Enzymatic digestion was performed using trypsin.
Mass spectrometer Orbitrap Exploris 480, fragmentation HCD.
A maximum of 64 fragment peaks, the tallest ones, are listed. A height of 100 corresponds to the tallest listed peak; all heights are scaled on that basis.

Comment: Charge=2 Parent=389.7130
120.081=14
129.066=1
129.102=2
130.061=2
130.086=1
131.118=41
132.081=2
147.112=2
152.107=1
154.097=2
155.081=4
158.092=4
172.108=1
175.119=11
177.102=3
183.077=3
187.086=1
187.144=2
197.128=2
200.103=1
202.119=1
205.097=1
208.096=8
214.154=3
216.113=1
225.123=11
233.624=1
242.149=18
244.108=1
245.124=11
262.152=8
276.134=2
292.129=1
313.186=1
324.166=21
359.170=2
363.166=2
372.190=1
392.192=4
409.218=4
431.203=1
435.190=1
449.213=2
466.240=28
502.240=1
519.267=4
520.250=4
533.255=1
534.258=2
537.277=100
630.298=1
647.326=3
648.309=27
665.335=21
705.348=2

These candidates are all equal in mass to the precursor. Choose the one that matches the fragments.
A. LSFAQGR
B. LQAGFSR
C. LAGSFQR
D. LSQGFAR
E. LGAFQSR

Option B: LQAGFSR.

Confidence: 99%
Annotation:
- immonium F, 120.081
- int(AG), 129.066
- y1-NH3, 158.092
- int(QA-CO), 172.108
- y1, 175.119
- int(GF-CO), 177.102
- int(QA), 200.103
- int(GF), 205.097
- a2, 214.154
- b2-NH3, 225.123
- y4^2, 233.624
- b2, 242.149
- y2-NH3, 245.124
- y2, 262.152
- int(AGF), 276.134
- int(GFS), 292.129
- b3, 313.186
- y6-H2O^2, 324.166
- int(AGFS), 363.166
- y3-NH3, 392.192
- y3, 409.218
- y4-NH3, 449.213
- y4, 466.240
- y5-H2O, 519.267
- y5-NH3, 520.250
- y5, 537.277
- y6-H2O, 647.326
- y6-NH3, 648.309
- y6, 665.335